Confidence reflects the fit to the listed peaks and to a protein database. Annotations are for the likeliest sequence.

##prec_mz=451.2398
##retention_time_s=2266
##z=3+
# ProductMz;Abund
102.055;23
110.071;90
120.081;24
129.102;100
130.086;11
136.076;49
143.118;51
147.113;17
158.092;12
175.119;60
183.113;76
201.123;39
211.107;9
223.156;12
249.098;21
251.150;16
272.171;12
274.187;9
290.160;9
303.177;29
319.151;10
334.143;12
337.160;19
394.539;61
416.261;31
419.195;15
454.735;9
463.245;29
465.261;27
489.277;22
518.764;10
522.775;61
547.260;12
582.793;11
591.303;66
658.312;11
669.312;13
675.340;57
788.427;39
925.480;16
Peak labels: 175.119 is y1 | 303.177 is y3 | 416.261 is y4 | 465.261 is y8^2+ | 522.775 is y9^2+ | 591.303 is y10^2+ | 394.539 is y10^3+ | 419.195 is b7^2+ | 158.092 is y1-17 | 582.793 is y10-17^2+ | 290.160 is b3-18 | 143.118 is a2 | 102.055 is E immonium | 110.071 is H immonium
Possible identities:
1. GLHDREEVLAGR, high, 99%
Elemental formula: C56H94N20O19 | Monoisotopic mass: 1350.7004 Da | Precursor error: -2.1 ppm | Backbone bonds with an ion: 7 of 11 | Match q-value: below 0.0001 | Neutral mass: 1350.698 Da | Order taken from the database: G1-L2, R5-E7, A10-G11

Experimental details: In terms of species, the sample is from Dreissena rostriformis bugensis. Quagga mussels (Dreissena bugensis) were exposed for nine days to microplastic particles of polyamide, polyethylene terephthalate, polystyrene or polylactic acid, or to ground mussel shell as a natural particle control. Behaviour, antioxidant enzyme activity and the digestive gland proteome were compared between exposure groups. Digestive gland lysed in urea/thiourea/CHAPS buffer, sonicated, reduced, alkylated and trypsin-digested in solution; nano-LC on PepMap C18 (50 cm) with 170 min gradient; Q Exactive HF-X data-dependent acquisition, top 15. Conditions of this sample: material: digestive gland. Cleaved with trypsin. The instrument was Q Exactive HF-X.